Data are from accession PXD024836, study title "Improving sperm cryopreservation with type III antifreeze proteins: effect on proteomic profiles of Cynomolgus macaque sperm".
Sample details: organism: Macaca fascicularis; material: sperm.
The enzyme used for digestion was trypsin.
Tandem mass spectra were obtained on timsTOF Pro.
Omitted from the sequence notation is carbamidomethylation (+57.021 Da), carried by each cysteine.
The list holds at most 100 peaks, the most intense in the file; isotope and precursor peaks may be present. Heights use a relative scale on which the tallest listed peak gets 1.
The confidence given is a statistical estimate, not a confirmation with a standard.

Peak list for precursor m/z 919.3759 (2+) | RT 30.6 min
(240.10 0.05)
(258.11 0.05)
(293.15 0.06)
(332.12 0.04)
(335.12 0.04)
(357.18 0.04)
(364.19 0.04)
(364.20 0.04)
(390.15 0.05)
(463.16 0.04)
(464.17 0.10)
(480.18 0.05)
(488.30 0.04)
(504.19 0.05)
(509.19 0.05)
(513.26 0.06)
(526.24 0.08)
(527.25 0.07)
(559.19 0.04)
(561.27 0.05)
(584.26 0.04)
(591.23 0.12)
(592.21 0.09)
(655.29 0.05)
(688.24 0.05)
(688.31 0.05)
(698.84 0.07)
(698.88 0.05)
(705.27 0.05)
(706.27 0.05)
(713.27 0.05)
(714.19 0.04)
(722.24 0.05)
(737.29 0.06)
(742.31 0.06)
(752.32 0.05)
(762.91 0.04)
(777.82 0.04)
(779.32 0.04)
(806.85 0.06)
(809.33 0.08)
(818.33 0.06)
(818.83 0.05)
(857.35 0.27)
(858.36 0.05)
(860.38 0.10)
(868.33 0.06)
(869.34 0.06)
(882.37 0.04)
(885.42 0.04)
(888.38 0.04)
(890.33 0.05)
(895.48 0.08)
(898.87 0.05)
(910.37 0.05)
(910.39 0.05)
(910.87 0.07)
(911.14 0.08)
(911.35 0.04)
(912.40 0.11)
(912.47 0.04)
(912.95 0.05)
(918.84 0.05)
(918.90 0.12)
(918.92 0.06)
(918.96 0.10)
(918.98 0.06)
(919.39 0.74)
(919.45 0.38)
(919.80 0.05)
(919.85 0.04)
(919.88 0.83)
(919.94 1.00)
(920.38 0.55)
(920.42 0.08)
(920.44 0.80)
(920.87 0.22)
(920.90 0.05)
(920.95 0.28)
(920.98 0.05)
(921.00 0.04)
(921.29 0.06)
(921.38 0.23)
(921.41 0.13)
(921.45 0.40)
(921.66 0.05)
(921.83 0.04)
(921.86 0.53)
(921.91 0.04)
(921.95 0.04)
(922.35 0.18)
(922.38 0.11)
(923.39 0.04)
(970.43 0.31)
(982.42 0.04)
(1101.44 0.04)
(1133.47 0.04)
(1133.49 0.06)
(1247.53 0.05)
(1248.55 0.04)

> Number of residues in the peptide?
15 residues in total.

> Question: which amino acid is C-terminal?
Lysine, i.e. K.

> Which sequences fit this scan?
MAMEQNYIDSEYESK
How sure: 0.99
Alternative assignments: nothing close

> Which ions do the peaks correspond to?
526.24: y4, 655.29: y5, 742.31: y6, 857.35: y7, 970.43: y8, 1133.49: y9, 1247.53: y10, 688.31: y11++, 818.33: y13++, 463.16: b4, 591.23: b5, 705.27: b6, 868.33: b7, 809.33: y13-H2O++, 688.24: b6-NH3, 910.39: p-H2O++, 910.87: p-NH3++, 509.19: internal SEYE, 818.83: y13++ isotope, 869.34: b7 isotope

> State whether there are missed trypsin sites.
None were missed.

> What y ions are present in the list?
y4, y5, y6, y7, y8, y9, y10, y11 and y13.